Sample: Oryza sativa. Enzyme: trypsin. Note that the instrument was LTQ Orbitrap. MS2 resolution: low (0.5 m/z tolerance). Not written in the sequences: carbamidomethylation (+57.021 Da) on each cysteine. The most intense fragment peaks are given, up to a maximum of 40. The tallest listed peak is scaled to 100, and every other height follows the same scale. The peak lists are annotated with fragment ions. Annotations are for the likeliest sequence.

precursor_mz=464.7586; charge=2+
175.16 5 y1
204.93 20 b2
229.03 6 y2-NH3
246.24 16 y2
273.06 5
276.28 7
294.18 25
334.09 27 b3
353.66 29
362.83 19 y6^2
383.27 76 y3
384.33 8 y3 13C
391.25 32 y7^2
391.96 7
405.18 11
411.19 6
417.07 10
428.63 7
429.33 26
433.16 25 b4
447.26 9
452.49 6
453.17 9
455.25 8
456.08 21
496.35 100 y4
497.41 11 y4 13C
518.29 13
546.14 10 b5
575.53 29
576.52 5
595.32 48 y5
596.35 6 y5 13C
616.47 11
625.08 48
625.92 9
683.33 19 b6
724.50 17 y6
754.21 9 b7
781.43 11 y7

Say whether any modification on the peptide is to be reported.
No, there is none to report.

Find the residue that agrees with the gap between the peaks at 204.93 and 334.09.
That is a gap of 129.16, so it matches glutamate (E) (residue mass 129.04).

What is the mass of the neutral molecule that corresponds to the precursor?
With 1.00728 as the proton mass, (m/z − 1.00728) × 2 = 927.503 Da.

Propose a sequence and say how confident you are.
FGEVIHAR (0.99)

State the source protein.
Os08g0139000 protein (OJ1119_D01.17-1, Q0J837), residues 59 to 66; number of other genes with the same peptide: 1.

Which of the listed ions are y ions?
y1, y2, y3, y4, y5, y6 and y7.